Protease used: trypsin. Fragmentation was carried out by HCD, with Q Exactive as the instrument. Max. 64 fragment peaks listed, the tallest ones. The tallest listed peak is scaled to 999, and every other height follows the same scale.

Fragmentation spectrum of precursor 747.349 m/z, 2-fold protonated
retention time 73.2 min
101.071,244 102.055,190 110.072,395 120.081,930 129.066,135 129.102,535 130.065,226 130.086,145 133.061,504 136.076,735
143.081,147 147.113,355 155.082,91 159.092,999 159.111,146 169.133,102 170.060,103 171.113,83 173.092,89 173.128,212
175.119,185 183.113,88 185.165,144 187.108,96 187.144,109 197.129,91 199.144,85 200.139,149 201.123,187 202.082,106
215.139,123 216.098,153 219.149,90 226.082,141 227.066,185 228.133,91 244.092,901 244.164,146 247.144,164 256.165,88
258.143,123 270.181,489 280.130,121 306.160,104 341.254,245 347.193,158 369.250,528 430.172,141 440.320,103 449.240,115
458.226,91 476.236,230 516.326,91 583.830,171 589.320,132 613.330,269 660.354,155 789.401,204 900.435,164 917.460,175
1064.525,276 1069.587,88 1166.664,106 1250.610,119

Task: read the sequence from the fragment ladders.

Precursor m/z 747.349 at 2+ works out to 1492.683 Da neutral mass.

We read the y series from the C-terminus, starting from water plus a proton (19.018):
y1 147.113: +128.095 = K
y3 347.193: +200.080 = perhaps A + E, or C + P (order unknown)
y4 476.236: +129.043 = E
y5 589.320: +113.084 = L/I
y6 660.354: +71.034 = A
y7 789.401: +129.047 = E
y8 917.460: +128.059 = Q
y9 1064.525: +147.065 = F
y10 1250.610: +186.085 = W
The whole peptide (MH+) lies 243.08 above the last y ion, matching perhaps D + Q, or E + N (order unknown)

b fragments, read from the N-terminus, starting with one proton (1.007):
b2 244.092: +243.085 = perhaps D + Q, or E + N, or G + W (order unknown)
b3 430.172: +186.080 = W

Partial sequence: (243.085 Da)WFQEALE(200.080 Da)K. I and L are not distinguished.

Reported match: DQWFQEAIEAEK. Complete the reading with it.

- DQ: calculated 243.086, observed 243.085
- AE: calculated 200.080, observed 200.080
Peptide mass: 1492.683 Da (calculated).

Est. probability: 99%
Ions assigned: 101.071 [imm Q]; 102.055 [imm E]; 120.081 [imm F]; 129.102 [y1-H2O+]; 130.086 [y1-NH3+]; 147.113 [y1+]; 159.092 [imm W]; 216.098 [a2+]; 226.082 [b2-H2O+]; 227.066 [b2-NH3+]; 244.092 [b2+]; 258.143 [y2-H2O+]; 347.193 [y3+]; 430.172 [b3+]; 458.226 [y4-H2O+]; 476.236 [y4+]; 589.320 [y5+]; 660.354 [y6+]; 789.401 [y7+]; 900.435 [y8-NH3+]; 917.460 [y8+]; 1064.525 [y9+]; 1250.610 [y10+]